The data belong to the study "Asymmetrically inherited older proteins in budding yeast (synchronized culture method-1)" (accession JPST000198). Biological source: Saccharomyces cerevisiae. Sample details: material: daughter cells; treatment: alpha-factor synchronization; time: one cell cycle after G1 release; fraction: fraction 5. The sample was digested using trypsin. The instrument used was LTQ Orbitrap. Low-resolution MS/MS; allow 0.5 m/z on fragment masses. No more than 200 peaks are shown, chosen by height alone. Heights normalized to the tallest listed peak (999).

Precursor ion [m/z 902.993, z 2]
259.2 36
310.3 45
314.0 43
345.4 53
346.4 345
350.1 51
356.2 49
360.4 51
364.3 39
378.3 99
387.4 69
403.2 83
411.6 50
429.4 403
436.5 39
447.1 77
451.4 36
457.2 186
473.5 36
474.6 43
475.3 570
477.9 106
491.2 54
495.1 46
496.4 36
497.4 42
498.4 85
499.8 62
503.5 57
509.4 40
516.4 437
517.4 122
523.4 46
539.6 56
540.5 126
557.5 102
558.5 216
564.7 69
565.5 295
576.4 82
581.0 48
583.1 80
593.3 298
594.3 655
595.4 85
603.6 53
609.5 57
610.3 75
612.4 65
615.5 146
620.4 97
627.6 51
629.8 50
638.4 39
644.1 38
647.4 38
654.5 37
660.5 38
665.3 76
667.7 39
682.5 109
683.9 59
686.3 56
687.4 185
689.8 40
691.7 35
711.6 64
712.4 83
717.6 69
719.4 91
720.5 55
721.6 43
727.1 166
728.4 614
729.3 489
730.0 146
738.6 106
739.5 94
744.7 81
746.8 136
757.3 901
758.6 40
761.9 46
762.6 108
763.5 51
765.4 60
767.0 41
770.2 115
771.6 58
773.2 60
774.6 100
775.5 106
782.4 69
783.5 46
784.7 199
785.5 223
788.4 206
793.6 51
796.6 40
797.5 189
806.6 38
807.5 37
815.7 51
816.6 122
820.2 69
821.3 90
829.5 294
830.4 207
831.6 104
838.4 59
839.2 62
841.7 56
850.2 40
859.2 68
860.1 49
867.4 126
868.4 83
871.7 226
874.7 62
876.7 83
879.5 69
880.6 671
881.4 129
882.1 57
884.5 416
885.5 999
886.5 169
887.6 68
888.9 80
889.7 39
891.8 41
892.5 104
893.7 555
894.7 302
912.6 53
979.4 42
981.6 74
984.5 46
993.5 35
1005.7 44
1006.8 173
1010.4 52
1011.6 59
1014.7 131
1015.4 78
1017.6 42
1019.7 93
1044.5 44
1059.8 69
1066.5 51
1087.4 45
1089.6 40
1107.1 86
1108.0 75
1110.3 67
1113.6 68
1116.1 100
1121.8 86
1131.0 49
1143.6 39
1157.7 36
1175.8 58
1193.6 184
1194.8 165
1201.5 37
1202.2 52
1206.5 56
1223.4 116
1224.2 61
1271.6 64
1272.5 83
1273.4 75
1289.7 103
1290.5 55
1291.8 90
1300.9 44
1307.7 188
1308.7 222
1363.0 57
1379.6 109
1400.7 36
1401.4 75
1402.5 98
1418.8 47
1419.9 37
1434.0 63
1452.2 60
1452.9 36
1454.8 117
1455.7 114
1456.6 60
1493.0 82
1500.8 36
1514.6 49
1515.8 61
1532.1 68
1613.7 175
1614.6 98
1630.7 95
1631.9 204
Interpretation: IVTLANSTNEFVEIVR (prob. 99%)
Formula: C80H133N21O26; Calculated mass: 1803.9731 Da; Share of listed intensity explained: 14%; Protein match: Polyamine oxidase FMS1 (FMS1, P50264); Taxon: Saccharomyces cerevisiae; Observed mass: 1803.971 Da
Fragment ions:
ion	m/z
y3	387.4
b5	498.4
y4	516.4
y4 13C	517.4
b6-H2O	594.3
b6	612.4
y5	615.5
b7-NH3	682.5
y6	762.6
y6 13C	763.5
b8-H2O	782.4
precursor-H2O^2	893.7
y10	1193.6
b12-H2O	1271.6
b12	1289.7
b12 13C	1290.5
y11	1307.7
b13-H2O	1400.7
b13	1418.8
b13 13C	1419.9
b15	1630.7